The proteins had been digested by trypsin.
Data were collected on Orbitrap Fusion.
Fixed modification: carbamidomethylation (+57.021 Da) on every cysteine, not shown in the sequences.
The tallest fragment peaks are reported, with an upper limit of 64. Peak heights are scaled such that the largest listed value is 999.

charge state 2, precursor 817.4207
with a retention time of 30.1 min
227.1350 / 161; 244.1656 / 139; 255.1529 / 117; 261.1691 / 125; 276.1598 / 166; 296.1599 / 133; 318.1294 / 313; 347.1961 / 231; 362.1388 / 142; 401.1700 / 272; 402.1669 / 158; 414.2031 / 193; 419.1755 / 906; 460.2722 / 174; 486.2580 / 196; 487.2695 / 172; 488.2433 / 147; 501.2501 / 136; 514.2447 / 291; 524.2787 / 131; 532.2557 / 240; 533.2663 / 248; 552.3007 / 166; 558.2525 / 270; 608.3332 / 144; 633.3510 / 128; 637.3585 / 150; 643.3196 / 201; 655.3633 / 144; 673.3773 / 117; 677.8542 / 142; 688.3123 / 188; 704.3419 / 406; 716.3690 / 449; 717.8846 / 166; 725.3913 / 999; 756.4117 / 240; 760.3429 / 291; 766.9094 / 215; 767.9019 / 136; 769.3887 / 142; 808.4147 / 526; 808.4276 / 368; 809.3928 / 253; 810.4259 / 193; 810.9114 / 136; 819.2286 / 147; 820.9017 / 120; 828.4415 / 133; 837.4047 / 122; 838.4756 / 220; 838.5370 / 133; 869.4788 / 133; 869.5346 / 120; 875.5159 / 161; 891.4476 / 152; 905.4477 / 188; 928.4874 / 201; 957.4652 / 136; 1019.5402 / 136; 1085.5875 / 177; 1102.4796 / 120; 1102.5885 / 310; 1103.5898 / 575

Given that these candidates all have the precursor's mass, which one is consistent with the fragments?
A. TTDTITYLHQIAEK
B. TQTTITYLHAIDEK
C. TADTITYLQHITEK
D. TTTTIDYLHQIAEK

A
Matched b and y ions stand at 12 for A, 3 for B, 2 for C and 7 for D.

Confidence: very strong, 99%
Annotation: 276.16 [y2+] | 347.20 [y3+] | 460.27 [y4+] | 725.39 [y6+] | 838.48 [y7+] | 1102.59 [y9+] | 608.33 [y10++] | 716.37 [y12++] | 766.91 [y13++] | 318.13 [b3+] | 419.18 [b4+] | 532.26 [b5+] | 401.17 [b4-H2O+] | 514.24 [b5-H2O+] | 891.45 [b8-H2O+] | 808.41 [parent-H2O++]